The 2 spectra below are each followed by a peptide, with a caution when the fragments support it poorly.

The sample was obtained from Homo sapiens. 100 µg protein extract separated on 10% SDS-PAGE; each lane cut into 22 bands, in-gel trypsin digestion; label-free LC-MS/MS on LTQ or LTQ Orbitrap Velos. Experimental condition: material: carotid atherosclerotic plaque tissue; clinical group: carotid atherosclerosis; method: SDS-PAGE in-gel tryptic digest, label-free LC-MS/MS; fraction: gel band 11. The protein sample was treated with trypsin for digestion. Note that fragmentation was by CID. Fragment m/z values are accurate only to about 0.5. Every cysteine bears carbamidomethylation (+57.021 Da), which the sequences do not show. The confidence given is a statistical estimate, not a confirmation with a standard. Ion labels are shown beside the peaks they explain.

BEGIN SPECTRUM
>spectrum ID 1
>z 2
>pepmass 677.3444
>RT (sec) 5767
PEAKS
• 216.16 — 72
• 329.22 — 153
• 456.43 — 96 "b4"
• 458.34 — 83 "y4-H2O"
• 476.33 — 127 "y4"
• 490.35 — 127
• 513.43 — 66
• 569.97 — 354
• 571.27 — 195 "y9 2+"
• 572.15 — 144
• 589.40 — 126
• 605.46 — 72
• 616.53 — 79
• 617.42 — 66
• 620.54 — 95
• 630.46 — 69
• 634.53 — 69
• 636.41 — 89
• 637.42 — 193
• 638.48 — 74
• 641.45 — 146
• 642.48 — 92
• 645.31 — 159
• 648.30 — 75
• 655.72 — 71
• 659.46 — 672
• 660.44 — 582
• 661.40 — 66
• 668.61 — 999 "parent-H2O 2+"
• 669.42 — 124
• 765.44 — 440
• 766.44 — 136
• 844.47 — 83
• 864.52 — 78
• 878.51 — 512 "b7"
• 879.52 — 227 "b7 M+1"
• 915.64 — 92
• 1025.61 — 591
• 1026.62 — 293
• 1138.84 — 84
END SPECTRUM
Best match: LVNEMYQTSLR
Confidence in the match: medium
Next best: none

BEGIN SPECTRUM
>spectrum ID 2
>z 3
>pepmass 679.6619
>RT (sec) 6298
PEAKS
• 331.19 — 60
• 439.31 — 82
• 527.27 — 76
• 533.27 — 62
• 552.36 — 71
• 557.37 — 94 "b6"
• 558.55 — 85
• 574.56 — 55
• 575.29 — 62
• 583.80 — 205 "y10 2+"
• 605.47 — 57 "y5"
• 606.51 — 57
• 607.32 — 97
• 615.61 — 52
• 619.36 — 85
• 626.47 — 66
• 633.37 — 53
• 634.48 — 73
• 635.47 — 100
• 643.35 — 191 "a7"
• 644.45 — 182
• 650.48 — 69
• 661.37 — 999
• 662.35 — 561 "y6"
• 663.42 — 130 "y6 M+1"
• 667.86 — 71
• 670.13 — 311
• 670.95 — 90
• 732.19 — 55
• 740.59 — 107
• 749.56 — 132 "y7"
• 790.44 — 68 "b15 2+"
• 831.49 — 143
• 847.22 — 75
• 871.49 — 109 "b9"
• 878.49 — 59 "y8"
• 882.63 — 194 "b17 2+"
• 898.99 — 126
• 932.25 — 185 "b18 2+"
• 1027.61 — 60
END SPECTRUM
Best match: ISGADINSICQESGM(+15.99)LAVR
Confidence in the match: fairly high
Next best: none
Monoisotopic mass: 2035.9667 Da
Bonds covered: 9 of 18
Residues the ladder does not order: I1-I6, N7-I9, C10-Q11, L16-A17